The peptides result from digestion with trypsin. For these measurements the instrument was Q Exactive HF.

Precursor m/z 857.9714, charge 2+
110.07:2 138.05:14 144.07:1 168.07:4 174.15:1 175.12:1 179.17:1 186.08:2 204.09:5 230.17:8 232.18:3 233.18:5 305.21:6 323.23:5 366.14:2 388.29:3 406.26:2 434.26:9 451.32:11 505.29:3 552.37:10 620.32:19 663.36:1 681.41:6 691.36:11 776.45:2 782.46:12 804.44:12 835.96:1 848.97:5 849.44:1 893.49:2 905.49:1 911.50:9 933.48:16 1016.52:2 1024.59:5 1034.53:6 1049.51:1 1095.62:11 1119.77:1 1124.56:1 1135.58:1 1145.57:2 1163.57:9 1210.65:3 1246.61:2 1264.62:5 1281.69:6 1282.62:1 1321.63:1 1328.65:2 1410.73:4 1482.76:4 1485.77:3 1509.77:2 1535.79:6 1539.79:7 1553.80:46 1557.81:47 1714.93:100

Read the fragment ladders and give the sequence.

A precursor at m/z 857.9714 with charge 2+ means a neutral mass of 1713.928 Da.

The y-ion series, read from the C-terminus, with a start of 19.018 (water plus a proton):
y1 451.32: +432.30 = K(+304.21)
y2 552.37: +101.05 = T
y3 681.41: +129.04 = E
y4 782.46: +101.05 = T
y5 911.50: +129.04 = E
y6 1024.59: +113.09 = L/I
y7 1095.62: +71.03 = A
y8 1210.65: +115.03 = D
y9 1281.69: +71.04 = A
Step from the last y ion to MH+: 433.25 = E with the terminal +304.21

b series, reading in from the N-terminus, initial value a proton (1.007):
b1 434.26: +433.25 = E with the terminal +304.21
b2 505.29: +71.03 = A
b3 620.32: +115.03 = D
b4 691.36: +71.04 = A
b5 804.44: +113.08 = L/I
b6 933.48: +129.04 = E
b7 1034.53: +101.05 = T
b8 1163.57: +129.04 = E
b9 1264.62: +101.05 = T
MH+ less water exceeds the last b ion by 432.30, corresponding to K(+304.21)

So the match is (tmtpro)-EADALETETK(tmtpro), and its mass works out to 1713.928 Da. These steps cannot tell L from I.

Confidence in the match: confident, 99%
Peak identities: 305.21: cleaved tag | 406.26: a1 | 434.26: b1 | 451.32: y1 | 505.29: b2 | 552.37: y2 | 620.32: b3 | 663.36: a4 | 681.41: y3 | 691.36: b4 | 776.45: a5 | 782.46: y4 | 804.44: b5 | 848.97: precursor-H2O²⁺ | 893.49: y5-H2O | 905.49: a6 | 911.50: y5 | 933.48: b6 | 1016.52: b7-H2O | 1024.59: y6 | 1034.53: b7 | 1095.62: y7 | 1135.58: a8 | 1145.57: b8-H2O | 1163.57: b8 | 1210.65: y8 | 1246.61: b9-H2O | 1264.62: b9 | 1281.69: y9 | 1714.93: precursor